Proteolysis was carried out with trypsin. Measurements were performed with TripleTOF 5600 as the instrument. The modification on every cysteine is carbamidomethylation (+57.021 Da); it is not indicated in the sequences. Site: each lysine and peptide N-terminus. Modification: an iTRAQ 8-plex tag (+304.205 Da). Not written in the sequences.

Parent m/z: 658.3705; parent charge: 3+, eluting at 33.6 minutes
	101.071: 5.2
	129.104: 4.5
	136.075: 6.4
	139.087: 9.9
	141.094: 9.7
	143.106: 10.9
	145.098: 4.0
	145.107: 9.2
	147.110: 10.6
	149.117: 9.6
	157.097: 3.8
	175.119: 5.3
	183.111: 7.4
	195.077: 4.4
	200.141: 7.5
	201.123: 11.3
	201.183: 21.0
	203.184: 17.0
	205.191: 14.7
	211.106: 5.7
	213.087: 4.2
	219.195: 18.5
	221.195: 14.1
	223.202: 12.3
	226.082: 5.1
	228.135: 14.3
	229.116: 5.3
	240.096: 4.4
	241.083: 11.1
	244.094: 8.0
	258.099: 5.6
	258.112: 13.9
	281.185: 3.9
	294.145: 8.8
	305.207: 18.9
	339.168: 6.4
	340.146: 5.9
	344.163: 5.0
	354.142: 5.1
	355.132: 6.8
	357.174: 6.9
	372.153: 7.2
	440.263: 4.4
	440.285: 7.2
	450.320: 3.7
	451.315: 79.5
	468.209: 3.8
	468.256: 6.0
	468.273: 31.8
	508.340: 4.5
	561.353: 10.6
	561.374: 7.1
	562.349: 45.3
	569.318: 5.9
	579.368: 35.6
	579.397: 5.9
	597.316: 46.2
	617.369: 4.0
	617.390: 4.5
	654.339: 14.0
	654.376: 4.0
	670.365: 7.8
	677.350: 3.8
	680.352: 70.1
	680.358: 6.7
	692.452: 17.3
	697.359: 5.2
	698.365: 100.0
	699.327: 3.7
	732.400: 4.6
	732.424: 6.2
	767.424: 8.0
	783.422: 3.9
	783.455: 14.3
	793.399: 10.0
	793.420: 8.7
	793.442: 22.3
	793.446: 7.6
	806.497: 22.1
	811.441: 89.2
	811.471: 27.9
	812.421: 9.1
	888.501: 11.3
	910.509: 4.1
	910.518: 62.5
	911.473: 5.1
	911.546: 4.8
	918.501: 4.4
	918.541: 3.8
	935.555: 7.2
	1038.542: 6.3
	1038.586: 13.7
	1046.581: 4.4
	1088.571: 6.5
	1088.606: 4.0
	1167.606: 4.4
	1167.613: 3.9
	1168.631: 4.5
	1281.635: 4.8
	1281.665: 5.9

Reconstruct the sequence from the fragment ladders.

A precursor at m/z 658.3705 with charge 3+ means a neutral mass of 1972.090 Da.

y series from the C-terminal end, starting value H2O + H+ (19.018):
y1 451.315: +432.297 = K(+304.21)
y2 579.368: +128.053 = Q
y3 692.452: +113.084 = L/I
y4 806.497: +114.045 = N
y5 935.555: +129.058 = E
Last y ion to MH+: 1037.54 = unidentified residues

b series, read from the N-terminus, beginning at a proton (1.007):
b1 468.273: +467.266 = Y with the terminal +304.21
b2 597.316: +129.043 = E
b3 698.365: +101.049 = T
b4 811.441: +113.076 = L/I
b5 910.518: +99.077 = V
b6 1038.586: +128.068 = Q
b7 1167.613: +129.027 = E
b8 1281.665: +114.052 = N
End of the b ladder to MH+ - H2O: 673.42 = unidentified residues

The peptide assignment is YETIVQENLQK, for which the calculated mass is 1972.109 Da. Caveat: nothing in these steps tells L from I.

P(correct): 99%
Explained peaks: 101.071 (imm(Q)), 136.075 (imm(Y)), 228.135 (internal VQ), 357.174 (internal VQE), 440.285 (a1), 451.315 (y1), 468.273 (b1), 562.349 (y2-NH3), 569.318 (a2), 579.368 (y2), 597.316 (b2), 670.365 (a3), 680.358 (b3-H2O), 692.452 (y3), 698.365 (b3), 783.455 (a4), 793.442 (b4-H2O), 806.497 (y4), 811.441 (b4), 910.518 (b5), 918.501 (y5-NH3), 935.555 (y5), 1038.586 (b6), 1046.581 (y6-NH3), 1167.613 (b7), 1281.665 (b8)